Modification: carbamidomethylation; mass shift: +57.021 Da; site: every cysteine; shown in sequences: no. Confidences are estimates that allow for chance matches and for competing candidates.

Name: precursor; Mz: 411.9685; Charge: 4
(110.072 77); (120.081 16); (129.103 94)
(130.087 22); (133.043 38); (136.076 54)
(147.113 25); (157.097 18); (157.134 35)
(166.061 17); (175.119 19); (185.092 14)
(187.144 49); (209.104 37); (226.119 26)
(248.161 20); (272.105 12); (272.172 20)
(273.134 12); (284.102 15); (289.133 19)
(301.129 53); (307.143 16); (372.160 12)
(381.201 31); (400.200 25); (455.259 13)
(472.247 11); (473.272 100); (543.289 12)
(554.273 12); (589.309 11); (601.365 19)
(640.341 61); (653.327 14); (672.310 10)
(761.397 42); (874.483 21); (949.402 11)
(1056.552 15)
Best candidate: VYHATQAICKPQTK
ID confidence: 99%
Mods: only the fixed ones
Monoisotopic mass: 1643.8454 Da
Explained intensity: 67%
Backbone bonds with an ion: 7 of 13
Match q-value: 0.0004
Protein: Probable splicing factor, arginine/serine-rich 7 isoform X1 (LOC118266089, A0A2H1VGH1)
Position in protein: 240-253
Precursor neutral mass: 1643.845 Da
Order not fixed by the main ion series: V1-H3, A4-A7, P11-Q12
Labelled peaks: 147.113 (y1 +K) | 248.161 (y2 +T) | 473.272 (y4 +PQ) | 601.365 (y5 +K) | 761.397 (y6 +C) | 381.201 (y6++) | 874.483 (y7 +I) | 400.200 (b3 +VYH) | 129.103 (y1-H2O) | 130.087 (y1-NH3) | 455.259 (y4-H2O) | 1056.552 (y9-NH3) | 554.273 (b5-H2O) | 209.104 (int. HA) | 226.119 (int. PQ) | 273.134 (int. YH-CO) | 289.133 (int. CK) | 301.129 (int. YH) | 110.072 (imm. H) | 133.043 (imm. C(cam)) | 136.076 (imm. Y)

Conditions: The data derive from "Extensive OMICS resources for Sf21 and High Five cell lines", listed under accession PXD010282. Organisms in this study: Spodoptera frugiperda and Trichoplusia ni. Recorded for this sample: strain: Sf21; material: cells; extract: tryptic peptides, high pH reversed-phase prefractionated; method: MaxQuant Andromeda peak list, HCD FTMS. Enzyme: trypsin. These are deconvoluted peaks, so an ion of higher charge, the precursor included, can appear at its 1+ m/z.